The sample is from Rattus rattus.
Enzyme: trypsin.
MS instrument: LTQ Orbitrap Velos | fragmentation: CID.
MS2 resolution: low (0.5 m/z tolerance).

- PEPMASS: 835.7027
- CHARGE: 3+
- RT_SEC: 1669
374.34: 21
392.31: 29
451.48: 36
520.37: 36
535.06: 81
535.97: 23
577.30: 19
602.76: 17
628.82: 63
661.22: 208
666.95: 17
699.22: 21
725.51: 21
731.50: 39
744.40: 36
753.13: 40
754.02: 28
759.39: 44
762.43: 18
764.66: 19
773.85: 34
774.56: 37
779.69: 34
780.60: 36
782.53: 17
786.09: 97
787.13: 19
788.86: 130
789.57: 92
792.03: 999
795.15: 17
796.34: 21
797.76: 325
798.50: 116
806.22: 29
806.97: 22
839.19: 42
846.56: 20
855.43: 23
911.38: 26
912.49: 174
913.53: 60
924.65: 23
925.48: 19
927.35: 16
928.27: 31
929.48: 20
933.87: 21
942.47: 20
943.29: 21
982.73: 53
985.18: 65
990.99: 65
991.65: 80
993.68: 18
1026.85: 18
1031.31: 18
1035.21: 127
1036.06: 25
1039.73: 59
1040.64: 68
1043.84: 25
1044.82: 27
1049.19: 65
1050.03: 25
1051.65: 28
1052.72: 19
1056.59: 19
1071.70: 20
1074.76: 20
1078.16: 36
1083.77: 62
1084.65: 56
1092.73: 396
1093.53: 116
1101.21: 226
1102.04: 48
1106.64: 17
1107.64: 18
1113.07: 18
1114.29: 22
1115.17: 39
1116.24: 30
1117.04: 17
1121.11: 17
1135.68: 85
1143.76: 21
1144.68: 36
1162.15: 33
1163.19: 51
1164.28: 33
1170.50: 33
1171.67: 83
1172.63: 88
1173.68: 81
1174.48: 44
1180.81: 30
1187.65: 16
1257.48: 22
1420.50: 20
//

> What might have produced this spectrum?
(itraq8)-SQGGYDRYSGGNYRDNYDN
ID confidence: high
Next best: none in contention

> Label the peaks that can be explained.
796.34,y6
797.76,y13²⁺
392.31,b1
520.37,b2
912.49,b6
535.06,b7²⁺
773.85,b12²⁺
990.99,b15²⁺
661.22,b15³⁺
792.03,b18³⁺
913.53,b6 iso1

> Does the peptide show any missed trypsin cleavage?
Missed after R7 and R14; count 2.

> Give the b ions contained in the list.
b1, b2, b6, b7, b12, b15 and b18.